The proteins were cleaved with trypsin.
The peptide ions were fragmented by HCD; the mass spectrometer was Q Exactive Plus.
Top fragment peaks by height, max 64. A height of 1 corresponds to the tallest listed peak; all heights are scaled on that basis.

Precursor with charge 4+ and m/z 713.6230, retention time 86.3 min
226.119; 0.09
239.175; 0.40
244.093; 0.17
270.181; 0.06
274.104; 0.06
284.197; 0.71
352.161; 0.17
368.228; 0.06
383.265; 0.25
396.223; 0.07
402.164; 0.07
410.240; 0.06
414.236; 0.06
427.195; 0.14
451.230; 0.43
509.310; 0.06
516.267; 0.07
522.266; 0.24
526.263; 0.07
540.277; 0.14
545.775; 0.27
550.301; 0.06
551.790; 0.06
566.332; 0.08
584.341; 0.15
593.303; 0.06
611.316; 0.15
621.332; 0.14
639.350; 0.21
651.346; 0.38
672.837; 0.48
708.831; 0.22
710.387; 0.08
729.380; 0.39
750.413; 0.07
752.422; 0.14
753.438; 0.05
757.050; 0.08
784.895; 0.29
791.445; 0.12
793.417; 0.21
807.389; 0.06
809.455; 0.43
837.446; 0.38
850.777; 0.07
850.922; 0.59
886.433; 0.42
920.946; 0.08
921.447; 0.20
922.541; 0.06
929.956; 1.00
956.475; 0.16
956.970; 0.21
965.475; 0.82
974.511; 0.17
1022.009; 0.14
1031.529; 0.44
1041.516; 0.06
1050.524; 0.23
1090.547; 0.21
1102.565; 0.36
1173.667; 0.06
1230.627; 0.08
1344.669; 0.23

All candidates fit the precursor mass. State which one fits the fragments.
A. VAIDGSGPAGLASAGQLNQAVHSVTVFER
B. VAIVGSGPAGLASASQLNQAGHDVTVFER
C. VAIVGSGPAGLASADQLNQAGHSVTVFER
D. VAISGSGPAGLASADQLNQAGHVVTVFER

C, which is VAIVGSGPAGLASADQLNQAGHSVTVFER. Matching b and y ions: 8 for A, 18 for B, 28 for C and 6 for D.

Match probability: 99%
Annotated peaks:
y17^2+: 929.956
y18^2+: 965.475
b3: 284.197
y15^2+: 850.922
y12^2+: 672.837
y9: 1031.529
y3: 451.230
b10: 809.455
y16^2+: 886.433
y13^2+: 729.380
y7: 837.446
y5: 651.346
y10: 1102.565
y14-17^2+: 784.895
b4: 383.265
y20^2+: 1050.524
y12: 1344.669
y14^2+: 793.417
y18-17^2+: 956.970
y17-17^2+: 921.447
y8: 974.511
internal DQ: 244.093
y18-18^2+: 956.475
b7: 584.341
b9: 752.422
y19^2+: 1022.009
b10-18: 791.445
y3^2+: 226.119
y11: 1230.627
y17-18^2+: 920.946
b7-18: 566.332
y6: 750.413
internal SADQ: 402.164
y9^2+: 516.267
internal IVG: 270.181
y20-18^2+: 1041.516
internal SAD: 274.104
b6-18: 509.310
y4: 550.301
b11: 922.541
internal PAGLA: 410.240
y10^2+: 551.790